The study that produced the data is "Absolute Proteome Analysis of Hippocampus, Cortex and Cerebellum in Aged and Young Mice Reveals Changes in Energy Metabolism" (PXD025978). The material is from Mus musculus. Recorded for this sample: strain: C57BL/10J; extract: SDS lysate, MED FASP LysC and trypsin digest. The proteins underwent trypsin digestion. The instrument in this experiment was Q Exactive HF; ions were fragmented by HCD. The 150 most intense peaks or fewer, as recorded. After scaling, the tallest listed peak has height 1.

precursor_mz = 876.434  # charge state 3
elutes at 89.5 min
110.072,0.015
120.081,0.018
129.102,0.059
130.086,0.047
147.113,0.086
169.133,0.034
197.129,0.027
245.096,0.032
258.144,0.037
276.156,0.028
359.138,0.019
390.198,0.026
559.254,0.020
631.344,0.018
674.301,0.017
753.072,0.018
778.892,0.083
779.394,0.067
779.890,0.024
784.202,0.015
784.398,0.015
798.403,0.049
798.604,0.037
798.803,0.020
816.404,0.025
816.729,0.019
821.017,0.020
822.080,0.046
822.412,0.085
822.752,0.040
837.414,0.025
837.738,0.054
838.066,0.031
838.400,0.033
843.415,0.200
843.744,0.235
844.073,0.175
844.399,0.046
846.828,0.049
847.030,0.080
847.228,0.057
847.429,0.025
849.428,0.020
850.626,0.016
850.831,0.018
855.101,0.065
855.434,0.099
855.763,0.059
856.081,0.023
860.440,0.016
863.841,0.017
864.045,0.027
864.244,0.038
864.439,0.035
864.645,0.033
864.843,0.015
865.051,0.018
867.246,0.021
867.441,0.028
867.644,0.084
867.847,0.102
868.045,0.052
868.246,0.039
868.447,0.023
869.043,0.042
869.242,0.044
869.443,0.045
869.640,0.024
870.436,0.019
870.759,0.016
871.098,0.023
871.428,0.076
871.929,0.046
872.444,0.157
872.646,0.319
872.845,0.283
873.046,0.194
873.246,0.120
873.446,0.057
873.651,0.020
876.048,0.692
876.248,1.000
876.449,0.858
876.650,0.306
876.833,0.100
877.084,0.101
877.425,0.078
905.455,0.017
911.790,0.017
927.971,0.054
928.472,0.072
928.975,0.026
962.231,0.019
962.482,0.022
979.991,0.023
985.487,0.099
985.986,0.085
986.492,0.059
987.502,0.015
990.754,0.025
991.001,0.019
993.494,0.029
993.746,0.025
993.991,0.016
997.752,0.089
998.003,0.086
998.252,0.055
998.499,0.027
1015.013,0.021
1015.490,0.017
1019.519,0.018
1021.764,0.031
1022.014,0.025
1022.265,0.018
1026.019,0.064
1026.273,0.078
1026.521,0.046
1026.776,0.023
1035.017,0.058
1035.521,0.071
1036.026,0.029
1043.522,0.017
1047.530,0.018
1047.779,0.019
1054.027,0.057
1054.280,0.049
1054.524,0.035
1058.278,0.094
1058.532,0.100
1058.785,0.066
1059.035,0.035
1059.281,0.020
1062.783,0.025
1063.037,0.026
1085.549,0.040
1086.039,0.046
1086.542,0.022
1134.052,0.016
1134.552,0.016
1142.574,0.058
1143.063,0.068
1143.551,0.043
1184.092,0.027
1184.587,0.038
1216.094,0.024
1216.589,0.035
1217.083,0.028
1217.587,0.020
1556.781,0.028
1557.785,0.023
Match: VPM(+15.99)NTVDLGQPIEEWRDLQGGEK (99%)
Calculated monoisotopic mass: 2626.2697 Da; Bond coverage: 13 of 22; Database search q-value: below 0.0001; Order not fixed by the main ion series: G9-Q10, P11-D17, L18-Q19
Explained peaks: 147.113 (y1), 276.156 (y2), 390.198 (y4), 631.344 (y6), 1556.781 (y13), 778.892 (y13 2+), 871.428 (y15 2+), 927.971 (y16 2+), 985.487 (y17 2+), 1035.017 (y18 2+), 1085.549 (y19 2+), 1142.574 (y20 2+), 1216.094 (y21 2+), 843.415 (y22 3+), 197.129 (b2), 559.254 (b5), 129.102 (y1-H2O), 130.086 (y1-NH3), 258.144 (y2-H2O), 1026.019 (y18-H2O 2+), 1134.052 (y20-NH3 2+), 1184.092 (y21-CH4SO 2+), 169.133 (a2), 855.101 (precursor-CH4SO 3+), 870.436 (precursor-H2O 3+), 870.759 (precursor-NH3 3+), 779.394 (y13 2+ M+1), 779.890 (y13 2+ M+2), 843.744 (y22 3+ M+1), 844.073 (y22 3+ M+2), 855.434 (precursor-CH4SO 3+ M+1), 855.763 (precursor-CH4SO 3+ M+2), 871.098 (precursor-NH3 3+ M+1), 871.929 (y15 2+ M+1), 928.472 (y16 2+ M+1), 928.975 (y16 2+ M+2), 985.986 (y17 2+ M+1), 986.492 (y17 2+ M+2), 1026.521 (y18-H2O 2+ M+1), 1035.521 (y18 2+ M+1), 1036.026 (y18 2+ M+2), 1134.552 (y20-NH3 2+ M+1), 1184.587 (y21-CH4SO 2+ M+1), 1216.589 (y21 2+ M+1), 1217.083 (y21 2+ M+2), 1217.587 (y21 2+ M+3), 1557.785 (y13 M+1)